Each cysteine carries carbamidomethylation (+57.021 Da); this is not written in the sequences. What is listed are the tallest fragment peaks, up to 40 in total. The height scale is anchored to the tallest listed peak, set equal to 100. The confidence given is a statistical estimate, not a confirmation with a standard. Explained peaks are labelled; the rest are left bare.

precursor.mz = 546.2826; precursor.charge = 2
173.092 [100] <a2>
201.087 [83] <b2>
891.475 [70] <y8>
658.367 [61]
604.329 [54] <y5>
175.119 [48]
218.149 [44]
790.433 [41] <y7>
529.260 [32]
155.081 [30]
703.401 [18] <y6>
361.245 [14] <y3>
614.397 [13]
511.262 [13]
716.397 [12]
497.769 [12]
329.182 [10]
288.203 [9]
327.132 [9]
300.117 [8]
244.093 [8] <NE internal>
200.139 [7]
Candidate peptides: {"AETSVNETLK": "99%"}
Modified residues: none | Molecular formula: C45H78N12O19 | Monoisotopic mass: 1090.5506 Da | Share of listed intensity explained: 56% | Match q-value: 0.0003 | Measured neutral mass: 1090.551 Da | Residues the ladder does not order: A1-E2, N6-E7, T8-K10

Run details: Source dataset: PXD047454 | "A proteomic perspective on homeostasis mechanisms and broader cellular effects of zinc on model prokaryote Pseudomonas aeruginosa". Origin (species): Pseudomonas aeruginosa PAO1. Cleaved with trypsin. Source instrument: Q Exactive.